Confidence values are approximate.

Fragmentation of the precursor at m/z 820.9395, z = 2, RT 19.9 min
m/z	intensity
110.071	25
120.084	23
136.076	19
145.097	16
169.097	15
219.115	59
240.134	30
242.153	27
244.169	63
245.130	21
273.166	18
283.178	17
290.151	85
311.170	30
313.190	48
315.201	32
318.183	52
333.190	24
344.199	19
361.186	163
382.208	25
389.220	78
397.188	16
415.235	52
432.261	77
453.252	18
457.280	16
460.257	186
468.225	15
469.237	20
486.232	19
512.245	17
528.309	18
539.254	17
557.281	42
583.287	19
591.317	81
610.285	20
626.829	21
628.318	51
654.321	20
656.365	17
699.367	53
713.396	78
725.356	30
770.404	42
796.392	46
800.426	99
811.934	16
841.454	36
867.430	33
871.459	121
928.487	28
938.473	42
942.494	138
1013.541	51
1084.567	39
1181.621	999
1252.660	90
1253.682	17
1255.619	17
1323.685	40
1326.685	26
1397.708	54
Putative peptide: FAVAAPAAAASGGAAAAAPK
Reliability: confident
Calculated mass: 1639.8682 Da; Share of listed intensity explained: 71%; Cleavages seen: 16 of 19; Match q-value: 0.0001; Neutral mass: 1639.864 Da
Ions assigned:
169.10,int AP
219.12,b2
240.13,int AAP
244.17,y2
311.17,int AAPA
315.20,y3
318.18,b3
382.21,int PAAAA
389.22,b4
432.26,a5
457.28,y5
460.26,b5
469.24,int PAAAAS
528.31,y6
591.32,y15^2
626.83,y16^2
656.37,y8
713.40,y9
800.43,y10
811.93,precursor-18^2
841.45,b10
871.46,y11
928.49,b11
942.49,y12
1013.54,y13
1084.57,y14
1181.62,y15
1252.66,y16
1255.62,b16
1323.69,y17
1326.69,b17
1397.71,b18

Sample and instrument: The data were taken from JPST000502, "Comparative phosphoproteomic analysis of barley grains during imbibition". The sample: organism: Hordeum vulgare; strain: Golden Promise; material: embryo; extract: phosphopeptide enrichment (HAMMOC, titania). Protein digestion was performed with trypsin. For these measurements the instrument was TripleTOF 5600.